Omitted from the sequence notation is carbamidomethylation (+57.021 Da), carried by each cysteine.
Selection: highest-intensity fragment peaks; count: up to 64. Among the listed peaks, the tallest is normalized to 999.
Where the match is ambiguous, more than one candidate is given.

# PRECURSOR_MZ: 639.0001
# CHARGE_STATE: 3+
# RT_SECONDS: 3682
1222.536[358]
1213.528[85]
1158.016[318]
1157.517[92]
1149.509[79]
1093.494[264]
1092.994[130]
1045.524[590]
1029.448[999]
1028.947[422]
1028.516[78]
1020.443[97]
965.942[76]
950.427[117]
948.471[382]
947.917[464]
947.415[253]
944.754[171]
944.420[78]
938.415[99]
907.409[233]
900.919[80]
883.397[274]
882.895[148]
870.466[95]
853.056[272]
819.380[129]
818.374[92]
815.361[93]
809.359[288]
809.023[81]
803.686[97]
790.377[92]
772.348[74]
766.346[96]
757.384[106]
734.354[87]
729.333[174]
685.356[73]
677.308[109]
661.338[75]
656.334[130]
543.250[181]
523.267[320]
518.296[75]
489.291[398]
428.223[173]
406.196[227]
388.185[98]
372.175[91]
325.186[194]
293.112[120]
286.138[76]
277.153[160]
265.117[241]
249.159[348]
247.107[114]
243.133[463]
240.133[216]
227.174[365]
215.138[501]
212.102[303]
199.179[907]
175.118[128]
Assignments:
| m/z | ion |
|---|---|
| 428.223 | y4 |
| 523.267 | y9^2+ |
| 543.250 | y5 |
| 656.334 | y6 |
| 685.356 | y12^2+ |
| 757.384 | b7 |
| 870.466 | b8 |
| 1045.524 | y9 |
Best candidate: LGLDFPNLP[Oxidation]YLIDGSHK
Reliability: 25%
Competing matches: nothing close
Measured neutral mass: 1913.978 Da

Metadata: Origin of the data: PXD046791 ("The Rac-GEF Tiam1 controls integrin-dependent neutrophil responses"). The sample was prepared from Mus musculus. The study asks how the Rac-GEF Tiam1 controls neutrophil adhesion, migration and effector responses. Proteins binding nucleotide-free GST-Rac1-G15A were pulled down from fMLP-stimulated wild type and Tiam1 knockout mouse neutrophils and identified by mass spectrometry. Sample details: material: neutrophils; treatment: fMLP; bait GST-Rac1-G15A; extract: GST-Rac1-G15A pull-down, high-pH reversed-phase fractions. Proteins were digested with trypsin. The mass spectrometer used was Orbitrap Fusion Lumos, with HCD as the fragmentation method.